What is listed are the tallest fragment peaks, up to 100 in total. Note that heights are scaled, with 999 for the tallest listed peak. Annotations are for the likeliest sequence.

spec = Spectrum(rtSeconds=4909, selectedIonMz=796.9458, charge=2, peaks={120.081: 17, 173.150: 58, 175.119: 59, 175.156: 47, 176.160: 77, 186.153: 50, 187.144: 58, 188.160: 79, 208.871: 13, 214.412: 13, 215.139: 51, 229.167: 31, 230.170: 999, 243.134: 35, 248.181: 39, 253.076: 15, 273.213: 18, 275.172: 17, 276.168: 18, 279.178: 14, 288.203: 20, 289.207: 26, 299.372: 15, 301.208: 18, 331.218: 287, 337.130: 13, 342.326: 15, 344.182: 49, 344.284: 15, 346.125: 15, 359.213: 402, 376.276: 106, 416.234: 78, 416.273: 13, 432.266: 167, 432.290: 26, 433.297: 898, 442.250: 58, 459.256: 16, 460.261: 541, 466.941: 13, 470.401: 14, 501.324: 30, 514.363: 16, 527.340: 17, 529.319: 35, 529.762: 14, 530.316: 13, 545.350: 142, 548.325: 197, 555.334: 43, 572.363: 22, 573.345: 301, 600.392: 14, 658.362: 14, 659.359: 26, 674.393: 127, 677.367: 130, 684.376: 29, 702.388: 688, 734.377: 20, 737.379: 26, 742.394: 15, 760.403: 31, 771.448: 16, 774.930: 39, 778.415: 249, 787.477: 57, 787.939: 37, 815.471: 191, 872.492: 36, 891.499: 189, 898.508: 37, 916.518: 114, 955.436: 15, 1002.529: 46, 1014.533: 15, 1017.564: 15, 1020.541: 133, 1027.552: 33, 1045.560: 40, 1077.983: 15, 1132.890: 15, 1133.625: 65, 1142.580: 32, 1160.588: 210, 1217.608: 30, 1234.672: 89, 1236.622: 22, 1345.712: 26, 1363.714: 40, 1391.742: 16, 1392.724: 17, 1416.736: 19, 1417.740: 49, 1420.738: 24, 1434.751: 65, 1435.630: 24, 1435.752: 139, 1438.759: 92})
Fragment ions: 376.276 = y(1), 433.297 = y(2), 548.325 = y(3), 677.367 = y(4), 778.415 = y(5), 891.499 = y(6), 1020.541 = y(7), 1133.625 = y(8), 1234.672 = y(9), 359.213 = b(1), 460.261 = b(2), 573.345 = b(3), 702.388 = b(4), 815.471 = b(5), 916.518 = b(6), 1045.560 = b(7), 1160.588 = b(8), 1217.608 = b(9), 416.273 = y(2)-NH3, 530.316 = y(3)-H2O, 659.359 = y(4)-H2O, 760.403 = y(5)-H2O, 1002.529 = y(7)-H2O, 442.250 = b(2)-H2O, 555.334 = b(3)-H2O, 684.376 = b(4)-H2O, 898.508 = b(6)-H2O, 1027.552 = b(7)-H2O, 1142.580 = b(8)-H2O, 331.218 = a(1), 432.266 = a(2), 545.350 = a(3), 674.393 = a(4), 787.477 = a(5), 1017.564 = a(7), 787.939 = prec-H2O++, 187.144 = int. TI-CO, 215.139 = int. TI, 243.134 = int. IE, 344.182 = int. TIE, 346.125 = int. TED, 230.170 = intact tag
Candidate peptides:
  (+229.16)-ETIELTEDGK(+229.16) - 0.99
PTMs: a TMT 6/10/11-plex tag on the N-terminus and a TMT 6/10/11-plex tag on K10
Formula: C63[13C]8H119N13[15N]2O25
Monoisotopic mass: 1591.8711 Da
From protein: Vesicular glutamate transporter 2 (Slc17a6, Q8BLE7)
Residues: 39-48
Organism: Mus musculus
Precursor neutral mass: 1591.877 Da

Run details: organism=Mus musculus. Sample conditions: material: spinal cord, Triton X-100 insoluble fraction; extract: 0.5% Triton X-100 insoluble fraction. Digestion: trypsin. Analysis was carried out on Orbitrap Fusion Lumos.